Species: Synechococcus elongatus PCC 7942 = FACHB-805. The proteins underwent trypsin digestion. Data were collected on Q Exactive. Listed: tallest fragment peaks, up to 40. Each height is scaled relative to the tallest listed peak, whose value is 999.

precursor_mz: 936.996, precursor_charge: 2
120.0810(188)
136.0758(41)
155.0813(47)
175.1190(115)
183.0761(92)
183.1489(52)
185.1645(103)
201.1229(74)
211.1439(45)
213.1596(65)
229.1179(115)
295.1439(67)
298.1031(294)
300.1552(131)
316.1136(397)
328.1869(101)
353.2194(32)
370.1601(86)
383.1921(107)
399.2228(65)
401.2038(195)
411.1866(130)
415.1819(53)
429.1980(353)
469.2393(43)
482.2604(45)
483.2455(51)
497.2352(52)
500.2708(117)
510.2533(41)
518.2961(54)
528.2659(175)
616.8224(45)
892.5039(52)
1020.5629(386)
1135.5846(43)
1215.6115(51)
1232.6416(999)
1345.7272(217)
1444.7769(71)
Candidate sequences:
- EADLVIPDGAGVVWYLR - 99%
Molecular formula: C87H133N21O25
Theoretical neutral mass: 1871.9781 Da
Matched intensity: 86%
Bonds covered: 8 of 16
Residues the ladder does not order: E1-D3, G9-A10, G11-L16
Ions assigned: 136.0758 (Imm-Y), 175.1190 (y1), 183.0761 (b2-H2O), 183.1489 (internal IP-CO), 185.1645 (internal LV-CO), 201.1229 (internal DL-CO), 211.1439 (internal IP), 213.1596 (internal LV), 229.1179 (internal DL), 298.1031 (b3-H2O), 300.1552 (internal ADL), 316.1136 (b3), 328.1869 (internal DLV), 383.1921 (internal IPDG), 399.2228 (internal ADLV), 401.2038 (a4), 411.1866 (b4-H2O), 429.1980 (b4), 497.2352 (internal PDGAGV), 500.2708 (a5), 510.2533 (b5-H2O), 528.2659 (b5), 616.8224 (y11²⁺), 892.5039 (y7), 1020.5629 (y9), 1135.5846 (y10), 1215.6115 (y11-NH3), 1232.6416 (y11), 1345.7272 (y12)